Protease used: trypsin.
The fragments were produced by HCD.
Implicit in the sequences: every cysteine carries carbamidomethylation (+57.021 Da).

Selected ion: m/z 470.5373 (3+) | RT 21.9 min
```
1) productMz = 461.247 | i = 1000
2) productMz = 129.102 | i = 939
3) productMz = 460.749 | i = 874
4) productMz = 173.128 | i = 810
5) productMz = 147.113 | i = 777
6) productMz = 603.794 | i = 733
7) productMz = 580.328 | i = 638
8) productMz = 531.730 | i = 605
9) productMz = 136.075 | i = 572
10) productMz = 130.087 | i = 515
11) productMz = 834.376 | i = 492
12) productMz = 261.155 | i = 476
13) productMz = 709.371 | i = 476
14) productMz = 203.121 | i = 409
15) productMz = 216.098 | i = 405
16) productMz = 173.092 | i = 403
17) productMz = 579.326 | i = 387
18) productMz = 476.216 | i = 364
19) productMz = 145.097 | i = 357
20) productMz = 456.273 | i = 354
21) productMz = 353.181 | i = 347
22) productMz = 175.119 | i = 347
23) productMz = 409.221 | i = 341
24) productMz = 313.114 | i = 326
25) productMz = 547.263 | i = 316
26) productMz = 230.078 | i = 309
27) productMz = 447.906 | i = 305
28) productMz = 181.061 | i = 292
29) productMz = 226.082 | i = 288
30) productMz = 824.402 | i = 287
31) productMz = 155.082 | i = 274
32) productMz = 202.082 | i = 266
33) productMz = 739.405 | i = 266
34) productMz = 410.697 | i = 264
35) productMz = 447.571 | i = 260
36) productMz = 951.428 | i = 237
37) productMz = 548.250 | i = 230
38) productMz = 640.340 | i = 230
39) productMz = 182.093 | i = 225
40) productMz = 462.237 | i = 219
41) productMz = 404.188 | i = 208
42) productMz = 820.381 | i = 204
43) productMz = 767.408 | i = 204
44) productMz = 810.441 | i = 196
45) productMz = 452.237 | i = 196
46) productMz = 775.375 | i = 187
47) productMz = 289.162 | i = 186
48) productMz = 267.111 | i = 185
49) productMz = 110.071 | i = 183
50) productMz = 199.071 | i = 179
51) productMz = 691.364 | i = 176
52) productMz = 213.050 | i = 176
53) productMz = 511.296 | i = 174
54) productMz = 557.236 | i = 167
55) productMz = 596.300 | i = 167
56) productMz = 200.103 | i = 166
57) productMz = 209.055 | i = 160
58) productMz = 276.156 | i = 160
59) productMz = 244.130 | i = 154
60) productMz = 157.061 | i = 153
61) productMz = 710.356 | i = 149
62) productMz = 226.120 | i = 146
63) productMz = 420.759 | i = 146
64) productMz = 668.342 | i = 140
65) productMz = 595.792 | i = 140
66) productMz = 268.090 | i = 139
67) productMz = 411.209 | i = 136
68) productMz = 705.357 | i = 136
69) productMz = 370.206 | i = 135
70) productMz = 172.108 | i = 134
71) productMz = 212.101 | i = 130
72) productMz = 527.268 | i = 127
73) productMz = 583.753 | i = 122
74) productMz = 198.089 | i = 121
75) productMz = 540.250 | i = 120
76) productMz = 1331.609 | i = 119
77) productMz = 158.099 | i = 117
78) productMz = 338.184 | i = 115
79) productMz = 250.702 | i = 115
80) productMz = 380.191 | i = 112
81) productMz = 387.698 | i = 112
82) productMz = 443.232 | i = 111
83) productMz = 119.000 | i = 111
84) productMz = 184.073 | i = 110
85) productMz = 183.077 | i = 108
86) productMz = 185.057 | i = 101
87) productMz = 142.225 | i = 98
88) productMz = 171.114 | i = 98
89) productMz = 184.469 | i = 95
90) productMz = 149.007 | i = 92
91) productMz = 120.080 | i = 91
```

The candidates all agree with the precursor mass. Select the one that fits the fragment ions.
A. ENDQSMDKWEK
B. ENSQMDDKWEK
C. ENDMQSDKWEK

ENSQMDDKWEK, labeled B. The counts of b and y ions that match are 6 for A, 11 for B and 6 for C.

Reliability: 99%
Assigned peaks:
129.102,y1-18
130.087,y1-17
147.113,y1
216.098,a2
226.082,b2-18
276.156,y2
313.114,b3-18
353.181,y5(2+)
410.697,y6(2+)
462.237,y3
476.216,y7(2+)
531.730,y8-17(2+)
540.250,y8(2+)
583.753,y9(2+)
705.357,y5
820.381,y6
951.428,y7